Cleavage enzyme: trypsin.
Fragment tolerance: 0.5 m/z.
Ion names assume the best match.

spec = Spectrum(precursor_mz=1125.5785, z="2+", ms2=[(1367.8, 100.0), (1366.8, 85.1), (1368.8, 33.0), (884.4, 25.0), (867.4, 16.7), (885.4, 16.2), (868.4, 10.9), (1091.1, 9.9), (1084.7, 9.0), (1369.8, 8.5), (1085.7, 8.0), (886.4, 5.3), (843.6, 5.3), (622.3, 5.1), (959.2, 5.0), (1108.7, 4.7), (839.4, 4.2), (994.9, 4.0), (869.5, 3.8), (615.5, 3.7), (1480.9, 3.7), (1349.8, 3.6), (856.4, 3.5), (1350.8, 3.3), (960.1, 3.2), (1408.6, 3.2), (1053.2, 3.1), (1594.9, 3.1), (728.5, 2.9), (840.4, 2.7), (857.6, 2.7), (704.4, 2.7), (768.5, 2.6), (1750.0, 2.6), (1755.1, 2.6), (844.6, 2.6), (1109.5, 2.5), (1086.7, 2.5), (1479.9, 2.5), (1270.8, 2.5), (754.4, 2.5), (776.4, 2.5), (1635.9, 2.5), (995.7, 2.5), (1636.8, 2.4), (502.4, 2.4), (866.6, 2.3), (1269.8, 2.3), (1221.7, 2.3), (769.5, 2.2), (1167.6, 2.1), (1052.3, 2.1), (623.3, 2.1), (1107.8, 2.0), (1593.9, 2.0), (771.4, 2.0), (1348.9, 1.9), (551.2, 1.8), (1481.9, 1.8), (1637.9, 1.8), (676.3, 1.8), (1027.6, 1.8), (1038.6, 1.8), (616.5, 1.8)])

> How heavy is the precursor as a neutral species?
It comes to 2249.142 Da, via (m/z − 1.00728) × 2.

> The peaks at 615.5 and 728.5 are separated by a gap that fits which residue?
Observed 113.0, residue mass 113.1, matched to leucine or isoleucine (L/I).

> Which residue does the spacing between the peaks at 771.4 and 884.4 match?
Observed difference: 113.0. Matching residue: leucine or isoleucine (L/I). Residue mass: 113.1.

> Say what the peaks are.
502.4: y4
615.5: y5
616.5: y5 iso1
728.5: y6
754.4: b6-17
771.4: b6
843.6: y7
844.6: y7 iso1
856.4: a7
867.4: b7-17
868.4: b7-17 iso1
884.4: b7
885.4: b7 iso1
959.2: y17(2+)
1027.6: y9
1038.6: b9
1084.7: y10
1269.8: y12
1349.8: y13-17
1350.8: y13-17 iso1
1366.8: y13
1479.9: y14
1593.9: y15
1635.9: b15
1636.8: b15 iso1

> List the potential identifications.
YVAYC(+57.02)NIPGQGALDIIQNLK [99%]

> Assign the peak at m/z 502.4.
The ion y4 accounts for m/z 502.4: the last 4 residues (QNLK), charge 1+.

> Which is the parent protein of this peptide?
Ig-like domain-containing protein (A0A8W8MCJ1), residues 37 to 56; number of other genes with the same peptide: 3.